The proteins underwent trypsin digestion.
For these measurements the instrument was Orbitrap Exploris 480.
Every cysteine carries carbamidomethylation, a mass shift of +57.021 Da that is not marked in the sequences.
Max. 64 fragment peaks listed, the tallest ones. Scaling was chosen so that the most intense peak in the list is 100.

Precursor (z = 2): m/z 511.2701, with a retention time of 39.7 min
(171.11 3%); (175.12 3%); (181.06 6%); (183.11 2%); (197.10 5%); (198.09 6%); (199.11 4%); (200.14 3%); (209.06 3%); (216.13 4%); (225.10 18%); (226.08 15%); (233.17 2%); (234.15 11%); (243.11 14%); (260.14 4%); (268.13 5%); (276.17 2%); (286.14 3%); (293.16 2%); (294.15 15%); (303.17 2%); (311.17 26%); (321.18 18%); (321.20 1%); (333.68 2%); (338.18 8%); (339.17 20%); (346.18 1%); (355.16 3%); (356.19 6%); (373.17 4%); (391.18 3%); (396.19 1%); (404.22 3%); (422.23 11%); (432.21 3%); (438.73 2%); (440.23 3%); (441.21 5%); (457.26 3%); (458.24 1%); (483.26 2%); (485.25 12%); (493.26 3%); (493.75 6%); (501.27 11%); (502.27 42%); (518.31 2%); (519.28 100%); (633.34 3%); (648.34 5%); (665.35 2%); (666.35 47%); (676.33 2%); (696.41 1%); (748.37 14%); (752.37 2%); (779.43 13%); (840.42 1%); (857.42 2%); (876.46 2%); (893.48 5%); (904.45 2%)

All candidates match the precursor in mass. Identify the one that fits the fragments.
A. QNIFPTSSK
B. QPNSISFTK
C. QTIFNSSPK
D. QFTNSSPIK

Option A: QNIFPTSSK. Matched b and y ions per candidate: 11 for A, 1 for B, 1 for C and 1 for D.

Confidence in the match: 99%
Explained peaks: 234.15 (y2), 321.18 (y3), 422.23 (y4), 519.28 (y5), 260.14 (y5++), 666.35 (y6), 333.68 (y6++), 779.43 (y7), 893.48 (y8), 243.11 (b2), 356.19 (b3), 216.13 (y2-H2O), 303.17 (y3-H2O), 404.22 (y4-H2O), 501.27 (y5-H2O), 648.34 (y6-H2O), 225.10 (b2-H2O), 226.08 (b2-NH3), 338.18 (b3-H2O), 339.17 (b3-NH3), 485.25 (b4-H2O), 857.42 (b8-H2O), 502.27 (p-H2O++), 171.11 (PT-CO internal), 199.11 (PT internal), 268.13 (PTS-H2O internal), 286.14 (PTS internal), 346.18 (FPT internal), 373.17 (PTSS internal)